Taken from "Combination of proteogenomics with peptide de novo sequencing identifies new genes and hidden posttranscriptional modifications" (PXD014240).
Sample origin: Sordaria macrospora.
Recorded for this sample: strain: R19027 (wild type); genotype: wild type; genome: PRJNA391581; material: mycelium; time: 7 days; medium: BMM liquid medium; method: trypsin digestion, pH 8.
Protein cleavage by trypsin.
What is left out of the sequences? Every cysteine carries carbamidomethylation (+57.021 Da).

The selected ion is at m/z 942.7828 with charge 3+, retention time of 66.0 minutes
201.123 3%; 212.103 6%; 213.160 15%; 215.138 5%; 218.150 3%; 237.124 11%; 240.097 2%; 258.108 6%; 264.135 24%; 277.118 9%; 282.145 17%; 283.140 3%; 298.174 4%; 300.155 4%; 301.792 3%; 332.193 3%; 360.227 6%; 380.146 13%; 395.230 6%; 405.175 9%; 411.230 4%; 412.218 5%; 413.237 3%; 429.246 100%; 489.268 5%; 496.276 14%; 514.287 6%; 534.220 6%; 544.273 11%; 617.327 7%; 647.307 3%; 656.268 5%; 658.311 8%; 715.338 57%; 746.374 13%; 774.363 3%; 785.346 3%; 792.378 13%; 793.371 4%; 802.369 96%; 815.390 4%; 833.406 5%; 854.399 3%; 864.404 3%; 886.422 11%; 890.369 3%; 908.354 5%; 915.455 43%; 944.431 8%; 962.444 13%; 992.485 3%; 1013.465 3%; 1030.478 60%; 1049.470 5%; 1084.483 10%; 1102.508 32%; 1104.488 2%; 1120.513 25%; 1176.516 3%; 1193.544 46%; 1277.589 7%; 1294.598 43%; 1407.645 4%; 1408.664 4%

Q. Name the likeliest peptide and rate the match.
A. VIFEQESESAPTTITYDISGNDPNAK, 99%

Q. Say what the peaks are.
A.
y2-NH3 201.123
int. PN 212.103
b2 213.160
int. TI 215.138
y2 218.150
int. EQ-H2O 240.097
int. EQ 258.108
int. FE 277.118
int. PTT-H2O 282.145
int. PNA 283.140
int. PTT 300.155
y3 332.193
b3 360.227
int. TYD 380.146
int. FEQ 405.175
y4-NH3 412.218
int. PTTI 413.237
y4 429.246
b4 489.268
int. PTTIT 514.287
int. FEQE 534.220
y5 544.273
b5 617.327
y6 658.311
y7 715.338
b6 746.374
y8-NH3 785.346
y8 802.369
b7-H2O 815.390
b7 833.406
y9 915.455
b8-H2O 944.431
b8 962.444
y10 1030.478
b9 1049.470
b10-H2O 1102.508
b10 1120.513
y11-NH3 1176.516
y11 1193.544
y12 1294.598

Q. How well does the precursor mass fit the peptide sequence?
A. Compared with the calculated m/z (942.7820), the error amounts to +0.8 ppm.

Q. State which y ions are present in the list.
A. y2, y3, y4, y5, y6, y7, y8, y9, y10, y11 and y12.

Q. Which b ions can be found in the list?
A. b2, b3, b4, b5, b6, b7, b8, b9 and b10.